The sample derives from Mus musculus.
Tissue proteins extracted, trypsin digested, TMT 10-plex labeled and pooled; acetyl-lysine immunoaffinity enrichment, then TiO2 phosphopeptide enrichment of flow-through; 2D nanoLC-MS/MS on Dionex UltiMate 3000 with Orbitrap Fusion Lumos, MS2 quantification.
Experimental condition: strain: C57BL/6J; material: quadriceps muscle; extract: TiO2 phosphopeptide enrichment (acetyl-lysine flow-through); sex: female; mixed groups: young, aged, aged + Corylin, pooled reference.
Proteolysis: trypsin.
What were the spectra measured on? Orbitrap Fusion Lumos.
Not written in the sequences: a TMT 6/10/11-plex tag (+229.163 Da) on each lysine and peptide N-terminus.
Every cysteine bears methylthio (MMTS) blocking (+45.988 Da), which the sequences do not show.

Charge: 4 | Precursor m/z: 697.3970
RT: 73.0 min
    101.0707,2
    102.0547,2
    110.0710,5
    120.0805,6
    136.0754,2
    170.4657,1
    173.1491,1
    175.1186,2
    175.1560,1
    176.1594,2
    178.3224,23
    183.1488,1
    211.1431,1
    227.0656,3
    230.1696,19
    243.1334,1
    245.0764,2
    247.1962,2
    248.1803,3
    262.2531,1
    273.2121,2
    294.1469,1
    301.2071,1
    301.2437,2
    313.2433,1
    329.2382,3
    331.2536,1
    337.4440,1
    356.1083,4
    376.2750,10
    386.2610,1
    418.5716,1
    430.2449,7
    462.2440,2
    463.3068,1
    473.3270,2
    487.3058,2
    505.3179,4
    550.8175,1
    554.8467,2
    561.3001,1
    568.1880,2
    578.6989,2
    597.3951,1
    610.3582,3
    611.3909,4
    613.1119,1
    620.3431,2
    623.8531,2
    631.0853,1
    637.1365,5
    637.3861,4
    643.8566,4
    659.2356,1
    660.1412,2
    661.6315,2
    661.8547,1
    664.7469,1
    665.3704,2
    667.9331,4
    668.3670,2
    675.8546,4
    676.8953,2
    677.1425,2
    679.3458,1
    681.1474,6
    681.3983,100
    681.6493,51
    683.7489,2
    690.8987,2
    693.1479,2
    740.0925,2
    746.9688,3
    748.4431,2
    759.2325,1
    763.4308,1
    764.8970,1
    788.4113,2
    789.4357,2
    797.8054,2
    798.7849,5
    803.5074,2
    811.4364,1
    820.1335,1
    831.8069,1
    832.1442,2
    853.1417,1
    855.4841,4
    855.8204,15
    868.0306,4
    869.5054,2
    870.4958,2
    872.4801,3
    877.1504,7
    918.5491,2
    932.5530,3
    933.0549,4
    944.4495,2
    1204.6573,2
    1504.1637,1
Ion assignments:
mz,ion
376.2750,y1 +K
505.3179,y2 +E
620.3431,y3 +D
462.2440,y5(2+) +M[Oxidation]R
329.2382,b1 +V
554.8467,b6(2+)
611.3909,b7(2+) +L
667.9331,b8(2+) +L
746.9688,b10(2+) +GT
803.5074,b11(2+) +L
868.0306,b12(2+) +E
932.5530,b13(2+) +E
487.3058,y2-18
430.2449,y5-64(2+)
301.2437,a1
681.3983,precursor-64(4+)
693.1479,precursor-17(4+)
102.0547,immonium E
120.0805,immonium F
230.1696,tag ion
681.6493,precursor-64(4+) isotope
933.0549,b13(2+) isotope
Candidates, best first:
* VFFKAGLLGTLEEM[Oxidation]RDEK	90%
Modifications: oxidation on M14 | Precursor error: -2.4 ppm | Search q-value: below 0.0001 | Protein: Myosin-4 (Myh4, Q5SX39) | Organism: Mus musculus | Order not shown by the fragments: F2-G6, G9-T10, M14-R15